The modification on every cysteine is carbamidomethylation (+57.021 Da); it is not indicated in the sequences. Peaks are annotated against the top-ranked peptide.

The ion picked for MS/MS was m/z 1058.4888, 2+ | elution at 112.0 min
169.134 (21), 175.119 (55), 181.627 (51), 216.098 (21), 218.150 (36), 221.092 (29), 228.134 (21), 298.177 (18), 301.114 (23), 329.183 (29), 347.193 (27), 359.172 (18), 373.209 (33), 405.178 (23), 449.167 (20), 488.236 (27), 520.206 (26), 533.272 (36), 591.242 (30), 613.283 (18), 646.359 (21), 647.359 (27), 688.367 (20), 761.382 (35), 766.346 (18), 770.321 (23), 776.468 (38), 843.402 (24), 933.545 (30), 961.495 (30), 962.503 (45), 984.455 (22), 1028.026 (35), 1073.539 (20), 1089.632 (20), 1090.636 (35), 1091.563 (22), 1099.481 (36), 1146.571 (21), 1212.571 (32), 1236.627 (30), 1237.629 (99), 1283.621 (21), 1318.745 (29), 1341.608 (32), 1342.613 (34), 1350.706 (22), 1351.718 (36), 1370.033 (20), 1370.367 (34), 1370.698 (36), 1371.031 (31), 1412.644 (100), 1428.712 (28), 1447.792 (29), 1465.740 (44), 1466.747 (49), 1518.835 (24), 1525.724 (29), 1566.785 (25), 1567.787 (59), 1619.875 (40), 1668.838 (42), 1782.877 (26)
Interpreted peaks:
770.321 → y6+
984.455 → y8+ +TL
1099.481 → y9+ +D
1212.571 → y10+ +L
1341.608 → y11+ +E
1412.644 → y12+ +A
1525.724 → y13+ +I
405.178 → b4+
520.206 → b5+ +D
591.242 → b6+ +A
1342.613 → y11+ 13C
ID: AAFDDAIAELDTLSEES(+27.99)YK
Certainty: possible
Also possible: AAFDDAIAELDTLS(+27.99)EESYK (possible)
Measured neutral mass: 2114.963 Da

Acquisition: Material from Cricetulus griseus was analysed. The proteins were cleaved with trypsin. The peptide ions were fragmented by HCD; the mass spectrometer was Orbitrap Eclipse.